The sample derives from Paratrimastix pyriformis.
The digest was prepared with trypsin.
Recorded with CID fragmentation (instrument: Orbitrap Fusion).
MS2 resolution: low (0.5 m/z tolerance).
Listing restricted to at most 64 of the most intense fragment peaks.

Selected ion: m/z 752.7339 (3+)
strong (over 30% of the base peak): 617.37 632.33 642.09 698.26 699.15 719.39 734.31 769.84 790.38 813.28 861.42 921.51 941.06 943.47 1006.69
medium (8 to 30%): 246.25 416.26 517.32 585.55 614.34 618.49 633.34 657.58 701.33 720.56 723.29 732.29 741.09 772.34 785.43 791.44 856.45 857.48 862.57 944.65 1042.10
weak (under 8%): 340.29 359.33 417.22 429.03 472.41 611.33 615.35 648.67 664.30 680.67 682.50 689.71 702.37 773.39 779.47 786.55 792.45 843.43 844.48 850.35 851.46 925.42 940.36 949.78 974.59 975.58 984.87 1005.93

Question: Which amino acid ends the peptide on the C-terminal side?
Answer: Arginine, symbol R.

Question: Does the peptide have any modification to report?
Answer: Yes, this peptide carries a TMT 6/10/11-plex tag on the N-terminus.

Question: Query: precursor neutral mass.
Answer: The value is 2255.180 Da, the product of (m/z − 1.00728) and 3.

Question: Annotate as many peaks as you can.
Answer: 246.25 y2 +AR, 359.33 y3 +L, 416.26 y4 +G, 517.32 y5 +T, 632.33 y6 +D, 719.39 y7 +S, 790.38 y8 +A, 861.42 y9 +A, 974.59 y10 +L, 657.58 y13(2+) +PEL, 617.37 b5, 785.43 b7 +PA, 856.45 b8 +A, 943.47 b9 +S, 585.55 b11(2+) +PE, 642.09 b12(2+) +L, 698.26 b13(2+) +L, 734.31 b14(2+) +A, 769.84 b15(2+) +A, 813.28 b16(2+) +S, 1005.93 b20(2+), 614.34 y6-H2O, 843.43 y9-H2O, 340.29 b2-H2O, 925.42 b9-H2O, 701.33 y7-H2O or y14(2+), 772.34 y8-H2O or y16(2+), 417.22 y4 M+1, 618.49 b5 M+1, 633.34 y6 M+1, 720.56 y7 M+1, 786.55 b7 M+1, 791.44 y8 M+1, 857.48 b8 M+1, 862.57 y9 M+1, 944.65 b9 M+1, 975.58 y10 M+1

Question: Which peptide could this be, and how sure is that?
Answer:
1) [TMT6plex]-AGAGMPAASPELLAASDTGLAR | 0.99

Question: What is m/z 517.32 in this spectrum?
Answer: What appears at m/z 517.32 is y5, namely the last 5 residues (TGLAR), charge 1+.

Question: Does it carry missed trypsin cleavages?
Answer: Missed cleavages: none.

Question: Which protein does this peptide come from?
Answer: MRH domain-containing protein (PAPYR_9911, A0ABQ8UCW2), residues 279 to 300.

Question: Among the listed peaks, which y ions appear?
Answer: y2, y3, y4, y5, y6, y7, y8, y9, y10 and y13.